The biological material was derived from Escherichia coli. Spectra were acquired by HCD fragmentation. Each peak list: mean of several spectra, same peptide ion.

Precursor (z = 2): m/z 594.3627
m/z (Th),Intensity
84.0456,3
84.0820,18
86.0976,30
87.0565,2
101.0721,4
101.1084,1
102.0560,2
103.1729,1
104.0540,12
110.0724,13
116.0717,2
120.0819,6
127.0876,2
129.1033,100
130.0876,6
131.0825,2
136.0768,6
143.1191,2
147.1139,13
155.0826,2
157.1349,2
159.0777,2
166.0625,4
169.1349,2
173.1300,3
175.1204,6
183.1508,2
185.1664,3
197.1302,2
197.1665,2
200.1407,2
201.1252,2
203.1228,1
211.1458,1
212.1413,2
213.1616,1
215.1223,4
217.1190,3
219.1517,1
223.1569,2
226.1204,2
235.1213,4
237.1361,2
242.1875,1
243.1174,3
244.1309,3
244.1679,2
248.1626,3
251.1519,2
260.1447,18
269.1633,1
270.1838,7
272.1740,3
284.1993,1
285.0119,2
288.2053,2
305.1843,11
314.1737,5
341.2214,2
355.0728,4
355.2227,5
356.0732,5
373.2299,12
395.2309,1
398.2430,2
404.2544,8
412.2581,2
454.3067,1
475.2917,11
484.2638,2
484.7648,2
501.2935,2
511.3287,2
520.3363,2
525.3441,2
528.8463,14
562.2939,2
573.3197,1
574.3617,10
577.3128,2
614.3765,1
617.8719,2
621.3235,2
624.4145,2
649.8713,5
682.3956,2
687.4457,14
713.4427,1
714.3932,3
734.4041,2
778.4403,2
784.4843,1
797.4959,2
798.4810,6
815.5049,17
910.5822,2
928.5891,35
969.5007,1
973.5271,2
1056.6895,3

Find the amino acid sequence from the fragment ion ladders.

The precursor at m/z 594.3627, charge 2+, has a neutral mass of 1186.711 Da.

y series, reading in from the C-terminus, initial value water plus a proton (19.018):
y1 147.1139: +128.0961 = K
y2 248.1626: +101.0487 = T
y3 305.1843: +57.0217 = G
y4 404.2544: +99.0701 = V
y5 475.2917: +71.0373 = A
y6 574.3617: +99.0700 = V
y7 687.4457: +113.0840 = L/I
y8 815.5049: +128.0592 = Q
y9 928.5891: +113.0842 = L/I
y10 1056.6895: +128.1004 = K
Beyond the last y ion, up to the whole peptide (MH+): 131.03 = M

b series from the N-terminal end, starting value H+ (1.007):
b2 260.1447: +259.1374 = perhaps K + M (order unknown)
b3 373.2299: +113.0852 = L/I
b4 501.2935: +128.0636 = Q
b5 614.3765: +113.0830 = L/I
b6 713.4427: +99.0662 = V
b7 784.4843: +71.0416 = A

The peptide comes out as MKLQLVAVGTK, calculated mass 1186.711 Da. Telling L from I takes more than these masses.

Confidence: 0.99
Ion assignments: 84.0456: Imm-Q-NH3, 84.0820: Imm-K-NH3, 86.0976: Imm-L/I, 101.0721: Imm-Q, 101.1084: Imm-K, 104.0540: Imm-M, 129.1033: y1-H2O, 130.0876: y1-NH3, 131.0825: internal-GT-CO, 147.1139: y1, 159.0777: internal-GT, 185.1664: internal-LV-CO, 213.1616: internal-LV, 242.1875: internal-KL, 243.1174: b2-NH3, 248.1626: y2, 260.1447: b2, 270.1838: internal-VAV, 284.1993: internal-LVA, 305.1843: y3, 341.2214: internal-QLV, 355.2227: b3-H2O, 373.2299: b3, 404.2544: y4, 412.2581: internal-QLVA, 454.3067: internal-LQLV, 475.2917: y5, 484.2638: b4-NH3, 501.2935: b4, 520.3363: y10-NH3²⁺, 528.8463: y10²⁺, 574.3617: y6, 614.3765: b5, 687.4457: y7, 713.4427: b6, 784.4843: b7, 797.4959: y8-H2O, 798.4810: y8-NH3, 815.5049: y8, 910.5822: y9-H2O, 928.5891: y9, 1056.6895: y10